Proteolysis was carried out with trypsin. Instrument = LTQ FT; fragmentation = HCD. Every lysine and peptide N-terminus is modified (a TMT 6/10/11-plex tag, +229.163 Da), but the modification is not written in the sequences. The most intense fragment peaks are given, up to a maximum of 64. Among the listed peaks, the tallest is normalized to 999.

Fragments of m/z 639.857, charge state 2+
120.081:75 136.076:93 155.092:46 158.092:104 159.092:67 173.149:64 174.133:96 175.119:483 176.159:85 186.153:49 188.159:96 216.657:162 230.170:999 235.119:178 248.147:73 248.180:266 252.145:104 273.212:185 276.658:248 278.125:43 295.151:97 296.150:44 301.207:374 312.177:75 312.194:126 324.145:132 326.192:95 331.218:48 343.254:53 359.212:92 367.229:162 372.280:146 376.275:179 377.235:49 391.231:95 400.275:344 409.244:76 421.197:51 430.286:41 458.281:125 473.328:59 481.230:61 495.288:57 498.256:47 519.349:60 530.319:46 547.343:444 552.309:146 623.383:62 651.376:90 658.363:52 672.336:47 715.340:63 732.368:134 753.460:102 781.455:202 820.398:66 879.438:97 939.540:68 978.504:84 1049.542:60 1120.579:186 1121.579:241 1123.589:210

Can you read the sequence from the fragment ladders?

The neutral mass of the precursor (m/z 639.857, 2+) is 1277.699 Da.

y series, C-terminal end first, starting from the mass of water plus a proton (19.018):
y1 175.119: +156.101 = R
y2 312.177: +137.058 = H
y3 498.256: +186.079 = W
y5 732.368: +234.112 = a gap consistent with A + Y, or F + S, or H + P
y6 879.438: +147.070 = F
y7 978.504: +99.066 = V
The last y ion falls 300.20 short of MH+, which corresponds to A with the terminal +229.16

b-ion series, N-terminus onward, starting at 1.007 (a proton):
b1 301.207: +300.200 = A with the terminal +229.16
b2 400.275: +99.068 = V
b3 547.343: +147.068 = F
b5 781.455: +234.112 = a gap consistent with A + Y, or F + S, or H + P
Remainder from the last b ion to MH+ minus water: 479.24 = residues not identified by this step

Reading, N- to C-terminus: AVF<234.112>WHR (unresolved stretches are given as masses).

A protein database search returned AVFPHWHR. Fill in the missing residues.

234.112: PH, 234.112 by calculation
Peptide mass: 1277.698 Da (calculated).

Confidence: 99%
Marked peaks:
imm(F): 120.081
y1-NH3: 158.092
imm(W): 159.092
y1: 175.119
intact tag: 230.170
a1: 273.212
y2-NH3: 295.151
b1: 301.207
y2: 312.177
a2: 372.280
b5++: 391.231
b2: 400.275
int. PHW: 421.197
y3-NH3: 481.230
y3: 498.256
a3: 519.349
b3: 547.343
y5-NH3: 715.340
y5: 732.368
a5: 753.460
b5: 781.455
y6: 879.438
y7: 978.504